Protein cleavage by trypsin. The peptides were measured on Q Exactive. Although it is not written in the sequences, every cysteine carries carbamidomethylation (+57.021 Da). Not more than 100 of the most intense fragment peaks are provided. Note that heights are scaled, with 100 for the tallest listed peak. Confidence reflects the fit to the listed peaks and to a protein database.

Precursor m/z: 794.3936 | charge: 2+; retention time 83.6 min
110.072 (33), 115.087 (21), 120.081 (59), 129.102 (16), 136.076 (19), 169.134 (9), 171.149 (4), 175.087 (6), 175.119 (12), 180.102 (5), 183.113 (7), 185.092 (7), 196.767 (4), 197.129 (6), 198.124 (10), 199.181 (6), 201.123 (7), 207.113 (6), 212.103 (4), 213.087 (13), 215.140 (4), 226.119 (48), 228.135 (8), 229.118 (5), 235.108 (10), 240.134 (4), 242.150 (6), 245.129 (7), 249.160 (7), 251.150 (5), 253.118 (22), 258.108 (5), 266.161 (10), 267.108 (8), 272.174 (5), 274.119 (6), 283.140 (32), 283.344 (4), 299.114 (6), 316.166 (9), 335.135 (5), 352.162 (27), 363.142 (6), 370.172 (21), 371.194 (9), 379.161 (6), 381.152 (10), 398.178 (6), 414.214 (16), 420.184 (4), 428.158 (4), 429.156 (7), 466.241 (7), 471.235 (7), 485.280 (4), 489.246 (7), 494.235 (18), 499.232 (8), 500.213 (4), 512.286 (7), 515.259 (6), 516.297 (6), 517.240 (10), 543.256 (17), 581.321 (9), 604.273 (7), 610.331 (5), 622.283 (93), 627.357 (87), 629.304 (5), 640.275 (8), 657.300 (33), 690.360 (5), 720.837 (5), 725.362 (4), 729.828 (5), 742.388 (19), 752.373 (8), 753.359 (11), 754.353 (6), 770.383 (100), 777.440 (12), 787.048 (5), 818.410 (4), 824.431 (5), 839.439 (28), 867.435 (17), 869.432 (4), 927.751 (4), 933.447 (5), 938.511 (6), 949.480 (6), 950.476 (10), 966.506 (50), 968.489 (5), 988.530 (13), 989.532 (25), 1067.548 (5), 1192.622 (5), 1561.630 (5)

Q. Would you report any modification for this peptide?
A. No, none.

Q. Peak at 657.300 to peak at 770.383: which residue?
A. The gap comes to 113.083. The residue that fits is leucine or isoleucine (L/I), residue mass 113.084.

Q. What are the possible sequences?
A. YLHENIPVPQGSFS (confident, 99%)

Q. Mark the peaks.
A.
110.072	imm. H
120.081	imm. F
136.076	imm. Y
169.134	int. PV-28
197.129	int. PV
198.124	int. PQ-28
226.119	int. PQ
228.135	int. NI
235.108	y2-18
249.160	a2
251.150	int. LH
253.118	y2
267.108	int. HE
283.140	int. PQG
363.142	int. HEN-18
370.172	int. PQGS
379.161	y4-18
381.152	int. HEN
414.214	b3
494.235	int. LHEN
515.259	a4
517.240	int. PQGSF
543.256	b4
604.273	y6-18
622.283	y6
629.304	a5
640.275	b5-17
657.300	b5
742.388	a6
752.373	b6-18
753.359	b6-17
770.383	b6
818.410	y8
839.439	a7
867.435	b7
938.511	a8
949.480	b8-17
966.506	b8

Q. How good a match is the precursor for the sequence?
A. Against the calculated m/z of 794.3937, the error is -0.2 ppm.

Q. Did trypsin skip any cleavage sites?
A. It has none.

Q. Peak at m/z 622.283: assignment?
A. The signal at m/z 622.283 corresponds to y6, namely the last 6 residues (PQGSFS), charge 1+.

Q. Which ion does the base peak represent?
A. The signal at m/z 770.383 is annotated b6: the first 6 residues (YLHENI), charge 1+.